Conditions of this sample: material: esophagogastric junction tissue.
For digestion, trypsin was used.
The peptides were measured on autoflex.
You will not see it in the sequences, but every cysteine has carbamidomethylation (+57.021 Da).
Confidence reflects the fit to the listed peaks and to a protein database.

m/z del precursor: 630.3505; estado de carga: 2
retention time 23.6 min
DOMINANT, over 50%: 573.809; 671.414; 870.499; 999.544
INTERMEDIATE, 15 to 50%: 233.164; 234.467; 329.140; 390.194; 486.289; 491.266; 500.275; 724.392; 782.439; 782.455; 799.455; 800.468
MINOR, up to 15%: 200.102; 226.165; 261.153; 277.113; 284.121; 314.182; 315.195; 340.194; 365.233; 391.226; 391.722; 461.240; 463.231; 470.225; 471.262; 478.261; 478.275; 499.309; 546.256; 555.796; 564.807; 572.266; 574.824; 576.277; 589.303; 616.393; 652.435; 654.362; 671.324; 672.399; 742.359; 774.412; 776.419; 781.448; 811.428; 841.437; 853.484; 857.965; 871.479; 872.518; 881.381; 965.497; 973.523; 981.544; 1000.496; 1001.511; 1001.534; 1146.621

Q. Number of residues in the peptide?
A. The peptide is 11 residues long.

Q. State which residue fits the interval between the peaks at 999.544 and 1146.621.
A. Here the gap is 147.077, a match for phenylalanine (F) with its residue mass of 147.068.

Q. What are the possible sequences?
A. LFEAQGKPELK (confidence 99%)

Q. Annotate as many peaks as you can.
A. 486.289 = y4, 671.414 = y6, 799.455 = y7, 870.499 = y8, 999.544 = y9, 500.275 = y9 2+, 1146.621 = y10, 573.809 = y10 2+, 461.240 = b4, 589.303 = b5, 774.412 = b7, 871.479 = b8, 1000.496 = b9, 781.448 = y7-H2O, 782.439 = y7-NH3, 391.226 = y7-H2O 2+, 391.722 = y7-NH3 2+, 853.484 = y8-NH3, 981.544 = y9-H2O, 491.266 = y9-H2O 2+, 564.807 = y10-H2O 2+, 572.266 = b5-NH3, 233.164 = a2, 200.102 = int AQ, 314.182 = int QGK

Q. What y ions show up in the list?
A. y4, y6, y7, y8, y9 and y10.

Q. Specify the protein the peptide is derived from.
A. p53 and DNA damage-regulated protein 1 (PDRG1, Q9NUG6), residues 102 to 112.